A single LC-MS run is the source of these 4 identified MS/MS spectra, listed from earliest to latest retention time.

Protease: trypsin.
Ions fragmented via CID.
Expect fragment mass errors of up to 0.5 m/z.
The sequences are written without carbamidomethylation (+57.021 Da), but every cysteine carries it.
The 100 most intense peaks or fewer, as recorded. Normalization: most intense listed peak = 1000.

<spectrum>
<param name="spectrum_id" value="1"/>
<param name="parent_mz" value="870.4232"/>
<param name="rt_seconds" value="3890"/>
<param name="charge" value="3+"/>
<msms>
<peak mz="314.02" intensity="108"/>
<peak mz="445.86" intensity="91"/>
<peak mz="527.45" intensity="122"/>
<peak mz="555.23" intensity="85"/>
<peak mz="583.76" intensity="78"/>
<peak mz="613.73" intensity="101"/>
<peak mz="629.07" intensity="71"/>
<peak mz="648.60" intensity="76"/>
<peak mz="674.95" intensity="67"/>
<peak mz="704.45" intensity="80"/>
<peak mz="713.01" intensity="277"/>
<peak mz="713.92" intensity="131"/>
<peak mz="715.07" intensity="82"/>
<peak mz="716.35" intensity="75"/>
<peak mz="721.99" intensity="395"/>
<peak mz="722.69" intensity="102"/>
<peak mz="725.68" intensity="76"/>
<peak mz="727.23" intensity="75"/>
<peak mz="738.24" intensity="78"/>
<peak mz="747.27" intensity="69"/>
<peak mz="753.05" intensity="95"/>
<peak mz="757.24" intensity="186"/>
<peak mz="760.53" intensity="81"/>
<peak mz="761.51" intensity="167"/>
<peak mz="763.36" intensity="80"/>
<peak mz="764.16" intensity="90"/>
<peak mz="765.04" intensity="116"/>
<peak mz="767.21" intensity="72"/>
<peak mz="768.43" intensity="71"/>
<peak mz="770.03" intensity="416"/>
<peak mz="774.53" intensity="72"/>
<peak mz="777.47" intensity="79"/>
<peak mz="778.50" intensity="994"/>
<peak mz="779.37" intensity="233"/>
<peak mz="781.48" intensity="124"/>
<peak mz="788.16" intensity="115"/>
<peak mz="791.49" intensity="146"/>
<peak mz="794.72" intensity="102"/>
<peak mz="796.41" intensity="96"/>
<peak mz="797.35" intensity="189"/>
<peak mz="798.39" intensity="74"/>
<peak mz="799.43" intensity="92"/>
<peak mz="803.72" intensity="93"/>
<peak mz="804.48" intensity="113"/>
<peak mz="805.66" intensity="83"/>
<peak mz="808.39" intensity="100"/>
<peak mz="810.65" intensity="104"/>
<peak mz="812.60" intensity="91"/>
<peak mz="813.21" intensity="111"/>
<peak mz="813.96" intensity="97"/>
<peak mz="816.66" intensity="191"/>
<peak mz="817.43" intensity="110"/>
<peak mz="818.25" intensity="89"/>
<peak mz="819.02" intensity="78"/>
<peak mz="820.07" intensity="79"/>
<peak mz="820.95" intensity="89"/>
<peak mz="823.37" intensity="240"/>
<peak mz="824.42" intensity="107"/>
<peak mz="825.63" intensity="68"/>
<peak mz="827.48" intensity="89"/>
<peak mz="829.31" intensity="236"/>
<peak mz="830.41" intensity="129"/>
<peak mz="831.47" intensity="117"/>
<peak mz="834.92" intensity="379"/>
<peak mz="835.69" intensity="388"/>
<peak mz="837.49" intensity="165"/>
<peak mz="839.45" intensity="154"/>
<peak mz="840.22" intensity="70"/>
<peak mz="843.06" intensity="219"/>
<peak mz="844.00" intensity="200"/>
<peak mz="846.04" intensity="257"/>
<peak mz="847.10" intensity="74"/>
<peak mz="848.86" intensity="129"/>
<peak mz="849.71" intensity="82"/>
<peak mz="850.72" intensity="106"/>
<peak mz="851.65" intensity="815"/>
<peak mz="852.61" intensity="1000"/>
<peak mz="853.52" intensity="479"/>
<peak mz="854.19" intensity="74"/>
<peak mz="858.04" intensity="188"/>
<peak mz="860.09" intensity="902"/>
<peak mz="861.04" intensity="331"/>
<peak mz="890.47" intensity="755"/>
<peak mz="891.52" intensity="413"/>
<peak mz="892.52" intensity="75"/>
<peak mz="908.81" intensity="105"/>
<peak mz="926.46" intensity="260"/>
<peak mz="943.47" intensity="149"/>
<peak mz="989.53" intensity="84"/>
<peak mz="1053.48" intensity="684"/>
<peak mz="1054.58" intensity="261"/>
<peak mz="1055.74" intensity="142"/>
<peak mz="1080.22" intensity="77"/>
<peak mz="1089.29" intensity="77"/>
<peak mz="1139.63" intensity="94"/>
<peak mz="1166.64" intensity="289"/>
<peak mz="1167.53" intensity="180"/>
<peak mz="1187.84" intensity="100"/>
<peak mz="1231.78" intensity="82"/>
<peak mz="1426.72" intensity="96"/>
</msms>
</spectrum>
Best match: AHTYLGNPENESEIYPDFVTIAK with an M+1 precursor (confident)
Fragment ions:
mz,ion
890.47,y8
445.86,y8^2+
1053.48,y9 +Y
527.45,y9^2+
1166.64,y10 +I
583.76,y10^2+
926.46,y16^2+
757.24,b7
613.73,b11^2+
721.99,b13^2+ +SE
778.50,b14^2+ +I
860.09,b15^2+ +Y
908.81,b16^2+ +P
1089.29,b19^2+ +DFV
1139.63,b20^2+ +T
1231.78,b22^2+ +IA
891.52,y8 isotope
1054.58,y9 isotope
1167.53,y10 isotope

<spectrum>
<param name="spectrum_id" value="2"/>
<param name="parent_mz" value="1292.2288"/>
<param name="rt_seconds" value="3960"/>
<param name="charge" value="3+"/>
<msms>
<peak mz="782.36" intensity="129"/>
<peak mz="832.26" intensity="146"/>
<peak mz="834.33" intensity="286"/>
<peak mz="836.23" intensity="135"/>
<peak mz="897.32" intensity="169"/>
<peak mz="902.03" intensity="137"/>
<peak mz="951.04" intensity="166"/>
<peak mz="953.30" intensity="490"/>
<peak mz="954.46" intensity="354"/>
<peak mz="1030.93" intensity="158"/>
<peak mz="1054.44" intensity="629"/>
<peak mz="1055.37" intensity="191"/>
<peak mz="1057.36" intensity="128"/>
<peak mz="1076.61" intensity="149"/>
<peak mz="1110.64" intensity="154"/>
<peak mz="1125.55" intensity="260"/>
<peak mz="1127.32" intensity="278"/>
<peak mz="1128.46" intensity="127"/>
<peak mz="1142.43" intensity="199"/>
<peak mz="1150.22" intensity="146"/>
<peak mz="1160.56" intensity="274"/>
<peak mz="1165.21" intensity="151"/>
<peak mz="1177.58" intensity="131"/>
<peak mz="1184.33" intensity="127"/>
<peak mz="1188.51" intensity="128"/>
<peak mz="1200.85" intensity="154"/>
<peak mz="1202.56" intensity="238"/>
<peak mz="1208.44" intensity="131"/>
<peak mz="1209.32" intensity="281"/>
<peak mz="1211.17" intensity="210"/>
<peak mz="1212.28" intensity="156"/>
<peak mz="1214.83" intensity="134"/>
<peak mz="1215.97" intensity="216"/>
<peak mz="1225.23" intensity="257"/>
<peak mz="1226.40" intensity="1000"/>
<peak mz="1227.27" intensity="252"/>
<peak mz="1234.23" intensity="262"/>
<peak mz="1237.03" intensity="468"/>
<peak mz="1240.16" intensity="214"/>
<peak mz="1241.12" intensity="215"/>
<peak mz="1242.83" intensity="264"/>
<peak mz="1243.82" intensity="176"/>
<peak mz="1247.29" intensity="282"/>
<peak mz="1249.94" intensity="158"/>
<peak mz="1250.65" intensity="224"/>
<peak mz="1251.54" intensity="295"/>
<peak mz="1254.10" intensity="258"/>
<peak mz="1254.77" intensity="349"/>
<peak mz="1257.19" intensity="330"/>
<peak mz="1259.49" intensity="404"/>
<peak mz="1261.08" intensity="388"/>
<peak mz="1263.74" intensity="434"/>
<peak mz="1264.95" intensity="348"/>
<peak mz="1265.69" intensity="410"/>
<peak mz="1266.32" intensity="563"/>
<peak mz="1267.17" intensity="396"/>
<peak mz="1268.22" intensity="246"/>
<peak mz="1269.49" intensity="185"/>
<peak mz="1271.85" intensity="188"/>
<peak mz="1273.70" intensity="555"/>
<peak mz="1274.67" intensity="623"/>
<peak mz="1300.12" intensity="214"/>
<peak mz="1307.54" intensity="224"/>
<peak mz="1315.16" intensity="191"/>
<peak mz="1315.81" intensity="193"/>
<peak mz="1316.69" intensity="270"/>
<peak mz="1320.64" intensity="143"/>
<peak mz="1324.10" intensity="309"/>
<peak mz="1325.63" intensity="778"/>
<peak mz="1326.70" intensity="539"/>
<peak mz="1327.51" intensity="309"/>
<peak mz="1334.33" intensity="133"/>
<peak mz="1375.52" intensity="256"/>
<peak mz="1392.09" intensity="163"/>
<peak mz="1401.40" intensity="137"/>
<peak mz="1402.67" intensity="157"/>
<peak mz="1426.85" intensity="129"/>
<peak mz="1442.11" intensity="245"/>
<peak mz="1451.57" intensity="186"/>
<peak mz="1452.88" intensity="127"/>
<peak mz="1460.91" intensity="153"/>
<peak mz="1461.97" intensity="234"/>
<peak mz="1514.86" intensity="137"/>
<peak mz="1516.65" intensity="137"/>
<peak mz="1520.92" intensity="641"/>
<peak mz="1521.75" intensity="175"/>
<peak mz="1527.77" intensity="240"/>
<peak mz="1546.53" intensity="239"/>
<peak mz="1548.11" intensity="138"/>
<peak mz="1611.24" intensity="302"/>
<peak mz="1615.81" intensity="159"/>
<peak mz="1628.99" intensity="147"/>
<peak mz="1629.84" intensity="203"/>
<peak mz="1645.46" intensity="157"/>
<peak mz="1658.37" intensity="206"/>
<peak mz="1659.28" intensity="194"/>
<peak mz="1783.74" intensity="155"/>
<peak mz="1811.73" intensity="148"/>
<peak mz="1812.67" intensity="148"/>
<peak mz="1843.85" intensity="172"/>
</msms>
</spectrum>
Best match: KEGEDFQPAADGGVDMYGYSTETVVTATGNEGEYER with an M+2 precursor (fairly confident)
Fragment ions:
mz,ion
782.36,y6
953.30,y8 +GN
1054.44,y9 +T
1125.55,y10 +A
1226.40,y11 +T
1325.63,y12 +V
834.33,b7
1188.51,b11
1516.65,b15
1225.23,b23^2+
1274.67,b24^2+ +V
1324.10,b25^2+ +V
1460.91,b28^2+ +TAT
1208.44,y11-18
1307.54,y12-18
1265.69,b24-18^2+
954.46,y8 isotope
1055.37,y9 isotope
1227.27,y11 isotope
1326.70,y12 isotope

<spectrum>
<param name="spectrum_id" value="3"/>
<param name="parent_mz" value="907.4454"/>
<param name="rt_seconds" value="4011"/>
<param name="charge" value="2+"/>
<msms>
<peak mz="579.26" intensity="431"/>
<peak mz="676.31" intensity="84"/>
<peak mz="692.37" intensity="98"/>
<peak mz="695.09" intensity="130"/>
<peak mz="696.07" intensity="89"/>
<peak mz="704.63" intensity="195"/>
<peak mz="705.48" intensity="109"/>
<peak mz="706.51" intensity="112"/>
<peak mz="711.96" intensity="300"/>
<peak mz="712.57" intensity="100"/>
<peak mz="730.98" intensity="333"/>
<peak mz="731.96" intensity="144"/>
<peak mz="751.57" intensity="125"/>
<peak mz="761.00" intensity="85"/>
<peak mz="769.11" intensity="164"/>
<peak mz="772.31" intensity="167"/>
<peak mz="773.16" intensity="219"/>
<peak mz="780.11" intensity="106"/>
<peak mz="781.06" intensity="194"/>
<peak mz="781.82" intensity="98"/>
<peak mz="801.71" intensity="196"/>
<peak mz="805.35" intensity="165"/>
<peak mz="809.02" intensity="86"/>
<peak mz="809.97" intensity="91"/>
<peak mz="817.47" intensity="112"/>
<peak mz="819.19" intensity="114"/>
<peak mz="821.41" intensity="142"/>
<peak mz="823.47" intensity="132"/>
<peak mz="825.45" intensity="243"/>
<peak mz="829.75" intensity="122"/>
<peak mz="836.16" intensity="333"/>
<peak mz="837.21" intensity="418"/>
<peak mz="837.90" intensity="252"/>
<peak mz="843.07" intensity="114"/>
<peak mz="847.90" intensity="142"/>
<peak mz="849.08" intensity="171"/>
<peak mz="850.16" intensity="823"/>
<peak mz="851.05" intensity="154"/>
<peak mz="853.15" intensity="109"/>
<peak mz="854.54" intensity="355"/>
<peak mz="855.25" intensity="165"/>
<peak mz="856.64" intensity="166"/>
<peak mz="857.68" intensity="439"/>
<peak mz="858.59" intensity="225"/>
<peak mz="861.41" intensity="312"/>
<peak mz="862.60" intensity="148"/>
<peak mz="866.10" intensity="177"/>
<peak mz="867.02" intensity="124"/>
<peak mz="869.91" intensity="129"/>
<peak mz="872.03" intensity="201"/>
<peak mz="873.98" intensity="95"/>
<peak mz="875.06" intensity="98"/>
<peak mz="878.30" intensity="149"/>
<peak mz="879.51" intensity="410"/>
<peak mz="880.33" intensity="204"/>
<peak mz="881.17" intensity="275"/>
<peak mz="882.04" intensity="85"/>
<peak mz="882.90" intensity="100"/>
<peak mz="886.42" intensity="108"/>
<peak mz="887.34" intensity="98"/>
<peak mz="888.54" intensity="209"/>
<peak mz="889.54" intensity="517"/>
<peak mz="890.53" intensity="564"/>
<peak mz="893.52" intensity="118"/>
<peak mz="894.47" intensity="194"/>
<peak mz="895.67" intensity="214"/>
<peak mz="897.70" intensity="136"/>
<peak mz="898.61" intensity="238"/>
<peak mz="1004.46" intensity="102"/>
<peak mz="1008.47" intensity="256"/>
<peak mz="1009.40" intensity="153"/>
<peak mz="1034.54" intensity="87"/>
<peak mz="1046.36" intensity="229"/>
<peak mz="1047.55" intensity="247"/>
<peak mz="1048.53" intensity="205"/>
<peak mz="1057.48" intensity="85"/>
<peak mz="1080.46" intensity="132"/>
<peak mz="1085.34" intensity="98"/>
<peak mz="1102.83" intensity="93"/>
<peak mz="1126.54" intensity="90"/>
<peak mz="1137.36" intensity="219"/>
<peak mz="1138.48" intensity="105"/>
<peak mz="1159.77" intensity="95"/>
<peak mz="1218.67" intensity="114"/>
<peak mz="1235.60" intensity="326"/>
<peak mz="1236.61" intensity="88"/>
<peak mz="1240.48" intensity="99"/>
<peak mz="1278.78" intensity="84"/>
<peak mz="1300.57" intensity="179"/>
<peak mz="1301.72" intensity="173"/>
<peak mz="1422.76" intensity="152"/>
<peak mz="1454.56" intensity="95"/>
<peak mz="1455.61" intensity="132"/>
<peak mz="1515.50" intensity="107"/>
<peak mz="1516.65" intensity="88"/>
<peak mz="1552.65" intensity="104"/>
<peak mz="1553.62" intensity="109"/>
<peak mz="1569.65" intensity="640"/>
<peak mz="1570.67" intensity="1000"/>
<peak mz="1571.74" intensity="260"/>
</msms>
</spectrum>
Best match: VPTSQYEFGANFLDPK with an M+1 precursor (fairly confident)
Fragment ions:
mz,ion
861.41,y8
1008.47,y9 +F
1137.36,y10 +E
1300.57,y11 +Y
1515.50,y13 +SQ
809.02,y14^2+ +T
857.68,y15^2+ +P
676.31,b6
805.35,b7 +E
1080.46,b10 +FGA
1454.56,b13 +NFL
1569.65,b14 +D
1552.65,b14-17
862.60,y8 isotope
1138.48,y10 isotope
1301.72,y11 isotope
1516.65,y13 isotope
1553.62,b14-17 isotope

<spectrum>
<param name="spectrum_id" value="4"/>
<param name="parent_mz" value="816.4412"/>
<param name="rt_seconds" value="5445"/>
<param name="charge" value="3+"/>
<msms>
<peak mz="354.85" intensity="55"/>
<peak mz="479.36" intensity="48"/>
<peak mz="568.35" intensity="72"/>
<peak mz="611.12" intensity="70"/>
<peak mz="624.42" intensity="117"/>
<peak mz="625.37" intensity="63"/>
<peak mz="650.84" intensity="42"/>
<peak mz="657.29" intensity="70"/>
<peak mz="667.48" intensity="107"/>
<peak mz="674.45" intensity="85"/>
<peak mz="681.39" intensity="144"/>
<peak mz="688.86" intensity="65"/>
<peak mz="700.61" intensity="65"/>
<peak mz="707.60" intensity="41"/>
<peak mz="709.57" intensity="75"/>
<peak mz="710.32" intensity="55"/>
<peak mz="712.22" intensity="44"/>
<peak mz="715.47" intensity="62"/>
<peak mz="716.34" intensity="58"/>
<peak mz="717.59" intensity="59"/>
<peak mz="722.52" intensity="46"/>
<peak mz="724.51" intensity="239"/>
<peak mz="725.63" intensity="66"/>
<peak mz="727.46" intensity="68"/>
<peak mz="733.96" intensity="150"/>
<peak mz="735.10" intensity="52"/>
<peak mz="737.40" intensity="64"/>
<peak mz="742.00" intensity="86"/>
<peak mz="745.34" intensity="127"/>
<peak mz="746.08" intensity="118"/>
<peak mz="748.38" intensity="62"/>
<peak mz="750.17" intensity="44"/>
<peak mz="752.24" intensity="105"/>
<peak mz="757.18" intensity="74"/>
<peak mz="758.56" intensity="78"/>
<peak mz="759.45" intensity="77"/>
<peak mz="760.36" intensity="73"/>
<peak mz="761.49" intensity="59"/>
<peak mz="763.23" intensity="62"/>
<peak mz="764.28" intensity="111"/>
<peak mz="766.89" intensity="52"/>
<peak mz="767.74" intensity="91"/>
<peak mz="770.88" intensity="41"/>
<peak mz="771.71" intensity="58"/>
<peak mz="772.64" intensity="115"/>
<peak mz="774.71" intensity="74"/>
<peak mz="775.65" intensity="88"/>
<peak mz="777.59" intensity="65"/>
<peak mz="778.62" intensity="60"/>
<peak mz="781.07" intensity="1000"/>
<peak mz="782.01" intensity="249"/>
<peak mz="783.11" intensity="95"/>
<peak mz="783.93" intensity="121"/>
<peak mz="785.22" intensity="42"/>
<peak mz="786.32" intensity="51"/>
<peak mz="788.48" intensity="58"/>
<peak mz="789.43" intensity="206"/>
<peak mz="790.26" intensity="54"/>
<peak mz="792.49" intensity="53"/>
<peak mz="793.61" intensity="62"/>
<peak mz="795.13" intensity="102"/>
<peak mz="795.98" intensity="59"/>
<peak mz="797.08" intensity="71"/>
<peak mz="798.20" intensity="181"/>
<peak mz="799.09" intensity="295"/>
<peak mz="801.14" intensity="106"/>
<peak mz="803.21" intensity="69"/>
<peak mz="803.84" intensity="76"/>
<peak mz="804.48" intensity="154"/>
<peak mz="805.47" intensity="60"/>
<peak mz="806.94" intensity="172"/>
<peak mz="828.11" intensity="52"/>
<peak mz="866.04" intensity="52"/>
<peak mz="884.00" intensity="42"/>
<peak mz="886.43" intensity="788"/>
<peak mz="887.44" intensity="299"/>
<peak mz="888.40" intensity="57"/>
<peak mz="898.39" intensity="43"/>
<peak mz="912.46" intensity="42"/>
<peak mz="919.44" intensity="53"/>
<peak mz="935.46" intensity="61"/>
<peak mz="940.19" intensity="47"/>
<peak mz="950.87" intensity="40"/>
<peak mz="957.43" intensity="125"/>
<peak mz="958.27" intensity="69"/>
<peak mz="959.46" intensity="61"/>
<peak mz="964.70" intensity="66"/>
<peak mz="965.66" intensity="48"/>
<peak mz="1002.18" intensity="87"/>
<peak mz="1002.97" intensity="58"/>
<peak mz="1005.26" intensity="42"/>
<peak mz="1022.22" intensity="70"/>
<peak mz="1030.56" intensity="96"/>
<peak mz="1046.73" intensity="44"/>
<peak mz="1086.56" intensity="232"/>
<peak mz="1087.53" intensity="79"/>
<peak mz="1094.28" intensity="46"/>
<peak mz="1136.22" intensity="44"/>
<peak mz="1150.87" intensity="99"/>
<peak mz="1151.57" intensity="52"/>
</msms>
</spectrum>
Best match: AQETLHLLLDLLEAPDPSTLEK with an M+1 precursor (confident)
Fragment ions:
mz,ion
674.45,y6
789.43,y7 +D
886.43,y8 +P
957.43,y9 +A
1086.56,y10 +E
624.42,b11^2+
681.39,b12^2+ +L
745.34,b13^2+ +E
781.07,b14^2+ +A
1150.87,b21^2+
790.26,y7 isotope
887.44,y8 isotope
958.27,y9 isotope
1087.53,y10 isotope